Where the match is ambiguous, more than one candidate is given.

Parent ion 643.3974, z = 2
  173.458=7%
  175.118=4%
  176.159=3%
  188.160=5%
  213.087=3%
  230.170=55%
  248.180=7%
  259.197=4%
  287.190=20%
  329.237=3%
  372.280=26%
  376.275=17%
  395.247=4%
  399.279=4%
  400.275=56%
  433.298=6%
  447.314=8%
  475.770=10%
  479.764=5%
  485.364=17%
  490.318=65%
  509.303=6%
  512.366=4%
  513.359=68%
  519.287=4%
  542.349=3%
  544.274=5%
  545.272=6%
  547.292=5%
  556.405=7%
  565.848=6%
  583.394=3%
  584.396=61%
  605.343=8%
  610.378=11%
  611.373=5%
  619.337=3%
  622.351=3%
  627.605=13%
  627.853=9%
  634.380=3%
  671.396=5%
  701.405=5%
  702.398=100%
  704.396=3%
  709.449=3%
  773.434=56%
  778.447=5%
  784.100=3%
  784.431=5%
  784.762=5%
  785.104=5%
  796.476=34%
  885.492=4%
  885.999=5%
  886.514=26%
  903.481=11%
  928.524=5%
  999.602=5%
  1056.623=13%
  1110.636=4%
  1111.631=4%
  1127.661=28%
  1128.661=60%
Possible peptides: {"(tmt)-GLLGPENK(tmt)": "high"}
Molecular formula: C52[13C]8H102N12[15N]2O16 | Theoretical neutral mass: 1284.7807 Da | Mass error: -0.4 ppm | Cleavages seen: 5 of 7 | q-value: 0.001 | Order taken from the database: G4-E6
Peak identities: y1 (376.275); y2 (490.318); y5 (773.434); y6 (886.514); y7 (999.602); b1 (287.190); b2 (400.275); b3 (513.359); b6 (796.476); a1 (259.197); a2 (372.280); a3 (485.364); cleaved tag (230.170)

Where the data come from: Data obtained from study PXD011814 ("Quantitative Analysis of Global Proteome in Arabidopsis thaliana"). Sample from Arabidopsis thaliana. Sample details: material: seedling. Proteins were subjected to digestion with trypsin. Measured on Q Exactive (HCD).